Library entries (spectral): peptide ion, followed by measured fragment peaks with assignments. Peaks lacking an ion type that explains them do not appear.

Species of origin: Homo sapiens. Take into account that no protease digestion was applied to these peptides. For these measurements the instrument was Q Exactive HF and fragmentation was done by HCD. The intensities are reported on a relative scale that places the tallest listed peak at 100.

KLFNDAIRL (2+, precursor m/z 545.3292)
ion at 84.082, 100 <imm(K-NH3)>
ion at 86.098, 69 <imm(L/I)>
ion at 101.108, 13 <a1>
ion at 120.082, 46 <imm(F)>
ion at 132.103, 13 <y1>
ion at 224.177, 6 <b2-H2O>
ion at 225.162, 6 <b2-NH3>
ion at 242.188, 9 <b2>
ion at 271.178, 4 <y2-NH3>
ion at 288.205, 7 <y2>
ion at 472.328, 18 <y4>
ion at 587.356, 9 <y5>
ion at 701.397, 15 <y6>
ion at 848.468, 51 <y7>
ion at 961.555, 24 <y8>
Certainty: 99%